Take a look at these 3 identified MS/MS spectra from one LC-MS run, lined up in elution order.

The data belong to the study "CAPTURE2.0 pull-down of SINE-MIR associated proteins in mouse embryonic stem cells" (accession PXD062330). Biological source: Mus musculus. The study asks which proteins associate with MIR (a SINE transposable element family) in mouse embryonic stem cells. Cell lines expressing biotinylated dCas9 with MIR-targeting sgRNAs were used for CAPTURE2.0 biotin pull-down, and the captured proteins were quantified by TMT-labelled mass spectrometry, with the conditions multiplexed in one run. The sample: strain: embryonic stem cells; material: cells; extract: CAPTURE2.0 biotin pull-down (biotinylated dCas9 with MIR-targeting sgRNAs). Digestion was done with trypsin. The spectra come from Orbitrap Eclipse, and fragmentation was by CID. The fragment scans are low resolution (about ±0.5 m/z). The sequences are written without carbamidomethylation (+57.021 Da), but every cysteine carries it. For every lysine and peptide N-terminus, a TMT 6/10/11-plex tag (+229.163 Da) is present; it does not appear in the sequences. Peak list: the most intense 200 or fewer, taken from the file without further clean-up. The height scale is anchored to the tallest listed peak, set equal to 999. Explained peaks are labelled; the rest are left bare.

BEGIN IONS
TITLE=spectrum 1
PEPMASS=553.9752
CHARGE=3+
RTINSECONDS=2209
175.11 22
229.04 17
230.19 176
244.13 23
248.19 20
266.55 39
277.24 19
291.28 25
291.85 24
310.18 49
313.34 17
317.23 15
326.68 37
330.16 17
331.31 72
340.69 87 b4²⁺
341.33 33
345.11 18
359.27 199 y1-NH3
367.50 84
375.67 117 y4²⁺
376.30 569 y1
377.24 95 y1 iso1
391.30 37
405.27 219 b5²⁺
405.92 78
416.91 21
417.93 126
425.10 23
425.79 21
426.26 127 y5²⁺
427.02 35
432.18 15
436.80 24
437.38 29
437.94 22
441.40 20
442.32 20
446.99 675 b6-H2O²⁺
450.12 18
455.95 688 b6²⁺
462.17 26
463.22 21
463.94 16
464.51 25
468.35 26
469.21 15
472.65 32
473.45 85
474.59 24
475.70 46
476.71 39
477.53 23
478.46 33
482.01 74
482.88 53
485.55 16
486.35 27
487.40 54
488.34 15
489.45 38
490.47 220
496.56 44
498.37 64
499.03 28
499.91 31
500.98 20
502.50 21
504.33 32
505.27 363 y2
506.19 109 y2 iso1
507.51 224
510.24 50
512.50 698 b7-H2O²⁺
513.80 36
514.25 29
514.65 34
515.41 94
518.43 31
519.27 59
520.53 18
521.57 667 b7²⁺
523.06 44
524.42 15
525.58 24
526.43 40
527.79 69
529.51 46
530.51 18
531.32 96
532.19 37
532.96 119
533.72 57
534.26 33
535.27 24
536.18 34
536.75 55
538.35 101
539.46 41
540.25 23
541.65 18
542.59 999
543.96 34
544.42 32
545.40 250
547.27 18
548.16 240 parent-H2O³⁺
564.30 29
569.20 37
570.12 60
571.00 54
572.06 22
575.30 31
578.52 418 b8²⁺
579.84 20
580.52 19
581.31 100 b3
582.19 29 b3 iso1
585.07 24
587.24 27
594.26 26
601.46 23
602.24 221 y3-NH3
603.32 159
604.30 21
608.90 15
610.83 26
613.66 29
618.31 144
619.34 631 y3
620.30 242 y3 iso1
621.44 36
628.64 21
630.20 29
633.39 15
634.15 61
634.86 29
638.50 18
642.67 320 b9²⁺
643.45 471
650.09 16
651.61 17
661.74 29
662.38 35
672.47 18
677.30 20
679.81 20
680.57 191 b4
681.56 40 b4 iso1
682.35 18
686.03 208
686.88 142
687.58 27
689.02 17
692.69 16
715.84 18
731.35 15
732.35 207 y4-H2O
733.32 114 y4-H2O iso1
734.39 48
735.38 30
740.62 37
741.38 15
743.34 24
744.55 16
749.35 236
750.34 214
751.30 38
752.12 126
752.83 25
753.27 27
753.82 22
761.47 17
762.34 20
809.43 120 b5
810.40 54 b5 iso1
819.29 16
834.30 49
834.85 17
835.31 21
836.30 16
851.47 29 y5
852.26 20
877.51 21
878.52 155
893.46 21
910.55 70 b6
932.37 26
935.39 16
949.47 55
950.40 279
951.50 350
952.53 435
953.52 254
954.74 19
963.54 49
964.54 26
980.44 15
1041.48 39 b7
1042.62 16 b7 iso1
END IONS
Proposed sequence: HTLVETMNEK
Confidence: 99%
Also possible: none
Protein match: Proliferation marker protein Ki-67 (Mki67, E9PVX6); Protein positions: 822-831; Species: Mus musculus

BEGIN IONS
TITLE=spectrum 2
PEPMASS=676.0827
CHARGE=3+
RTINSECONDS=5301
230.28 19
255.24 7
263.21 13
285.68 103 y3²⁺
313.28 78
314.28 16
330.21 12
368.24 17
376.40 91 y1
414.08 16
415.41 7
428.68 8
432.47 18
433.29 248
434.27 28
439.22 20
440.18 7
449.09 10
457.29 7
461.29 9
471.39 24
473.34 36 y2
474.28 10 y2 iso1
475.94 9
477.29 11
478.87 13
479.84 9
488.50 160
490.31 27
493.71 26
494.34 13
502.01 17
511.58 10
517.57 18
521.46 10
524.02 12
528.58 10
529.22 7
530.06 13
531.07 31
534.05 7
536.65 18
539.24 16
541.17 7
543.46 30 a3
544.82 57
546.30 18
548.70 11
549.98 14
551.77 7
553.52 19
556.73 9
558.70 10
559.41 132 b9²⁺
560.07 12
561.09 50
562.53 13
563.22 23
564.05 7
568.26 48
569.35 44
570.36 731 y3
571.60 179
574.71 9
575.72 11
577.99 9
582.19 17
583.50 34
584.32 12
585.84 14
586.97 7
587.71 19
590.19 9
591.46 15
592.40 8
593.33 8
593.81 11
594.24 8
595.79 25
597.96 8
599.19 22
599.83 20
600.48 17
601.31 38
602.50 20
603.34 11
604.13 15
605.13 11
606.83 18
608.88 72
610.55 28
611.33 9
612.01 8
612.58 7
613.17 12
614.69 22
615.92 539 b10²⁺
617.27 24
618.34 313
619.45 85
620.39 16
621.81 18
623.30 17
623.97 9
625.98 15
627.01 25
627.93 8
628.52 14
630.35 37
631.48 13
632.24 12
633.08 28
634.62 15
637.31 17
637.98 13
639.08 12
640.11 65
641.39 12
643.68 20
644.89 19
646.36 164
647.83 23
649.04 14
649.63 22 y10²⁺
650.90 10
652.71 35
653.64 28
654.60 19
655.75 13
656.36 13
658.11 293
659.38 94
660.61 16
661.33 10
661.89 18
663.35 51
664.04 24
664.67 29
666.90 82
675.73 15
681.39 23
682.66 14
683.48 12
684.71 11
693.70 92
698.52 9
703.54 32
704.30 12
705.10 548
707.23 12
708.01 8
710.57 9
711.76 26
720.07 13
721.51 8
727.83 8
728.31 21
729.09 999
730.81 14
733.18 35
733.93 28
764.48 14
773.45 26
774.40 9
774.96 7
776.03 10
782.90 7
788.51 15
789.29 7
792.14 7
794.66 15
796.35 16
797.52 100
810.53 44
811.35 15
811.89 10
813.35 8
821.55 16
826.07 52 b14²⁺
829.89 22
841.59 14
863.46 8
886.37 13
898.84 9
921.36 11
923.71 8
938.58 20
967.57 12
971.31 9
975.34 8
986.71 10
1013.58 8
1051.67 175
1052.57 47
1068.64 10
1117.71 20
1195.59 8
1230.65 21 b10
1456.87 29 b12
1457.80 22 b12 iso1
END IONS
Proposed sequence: DLLGTSGLMLLLPPK
Confidence: 95%
Also possible: none
Protein match: Germinal-center associated nuclear protein (Mcm3ap, Q9WUU9); Protein positions: 1441-1455; Species: Mus musculus

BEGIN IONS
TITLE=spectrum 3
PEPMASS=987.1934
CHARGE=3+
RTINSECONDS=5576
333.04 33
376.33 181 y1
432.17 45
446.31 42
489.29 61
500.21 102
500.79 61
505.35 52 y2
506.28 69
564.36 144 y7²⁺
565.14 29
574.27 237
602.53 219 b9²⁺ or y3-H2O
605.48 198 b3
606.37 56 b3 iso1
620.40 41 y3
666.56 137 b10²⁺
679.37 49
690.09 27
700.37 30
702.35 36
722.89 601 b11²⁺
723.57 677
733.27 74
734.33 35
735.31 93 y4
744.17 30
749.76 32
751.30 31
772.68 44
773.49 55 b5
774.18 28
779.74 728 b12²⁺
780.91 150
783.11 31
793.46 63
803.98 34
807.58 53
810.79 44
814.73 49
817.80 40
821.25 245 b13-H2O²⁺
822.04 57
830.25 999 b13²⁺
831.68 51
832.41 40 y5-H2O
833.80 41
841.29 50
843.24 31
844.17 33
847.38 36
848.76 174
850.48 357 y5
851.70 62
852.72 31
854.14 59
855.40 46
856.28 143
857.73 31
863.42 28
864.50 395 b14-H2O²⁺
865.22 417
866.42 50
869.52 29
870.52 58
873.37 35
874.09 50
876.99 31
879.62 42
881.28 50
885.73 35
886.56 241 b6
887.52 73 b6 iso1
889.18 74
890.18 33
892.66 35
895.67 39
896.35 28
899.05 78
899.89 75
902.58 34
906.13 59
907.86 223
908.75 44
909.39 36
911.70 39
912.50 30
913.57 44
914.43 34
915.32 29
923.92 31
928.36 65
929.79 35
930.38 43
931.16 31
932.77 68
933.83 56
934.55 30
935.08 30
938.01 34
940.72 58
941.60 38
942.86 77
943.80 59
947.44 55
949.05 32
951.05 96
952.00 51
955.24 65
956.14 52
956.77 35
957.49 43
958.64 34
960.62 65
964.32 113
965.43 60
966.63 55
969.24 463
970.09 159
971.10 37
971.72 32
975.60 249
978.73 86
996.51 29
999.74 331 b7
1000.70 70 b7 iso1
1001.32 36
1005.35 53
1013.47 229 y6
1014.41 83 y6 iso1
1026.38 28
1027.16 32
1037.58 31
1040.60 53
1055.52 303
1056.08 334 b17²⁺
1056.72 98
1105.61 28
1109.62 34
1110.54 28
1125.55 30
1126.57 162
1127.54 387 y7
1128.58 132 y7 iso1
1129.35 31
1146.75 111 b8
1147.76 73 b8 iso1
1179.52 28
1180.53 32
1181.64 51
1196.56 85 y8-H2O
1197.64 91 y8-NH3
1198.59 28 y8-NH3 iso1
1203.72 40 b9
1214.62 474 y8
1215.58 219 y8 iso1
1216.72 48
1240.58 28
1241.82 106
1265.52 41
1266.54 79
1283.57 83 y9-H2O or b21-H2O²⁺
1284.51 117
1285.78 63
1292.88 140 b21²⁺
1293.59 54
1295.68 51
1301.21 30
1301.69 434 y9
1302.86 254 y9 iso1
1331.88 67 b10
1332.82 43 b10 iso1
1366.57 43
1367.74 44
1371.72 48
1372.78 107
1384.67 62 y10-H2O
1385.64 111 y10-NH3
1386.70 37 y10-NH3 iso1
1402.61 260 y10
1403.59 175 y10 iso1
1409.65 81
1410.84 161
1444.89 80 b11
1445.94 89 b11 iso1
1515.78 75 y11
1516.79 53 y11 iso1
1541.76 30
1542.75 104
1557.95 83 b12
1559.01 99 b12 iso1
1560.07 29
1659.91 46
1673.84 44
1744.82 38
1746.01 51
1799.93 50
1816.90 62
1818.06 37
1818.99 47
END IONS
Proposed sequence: IYVPALIFGQLLTSSNYDDDEK
Confidence: 99%
Also possible: none
Protein match: DNA topoisomerase 2-alpha (Top2a, Q01320); Protein positions: 134-155; Species: Mus musculus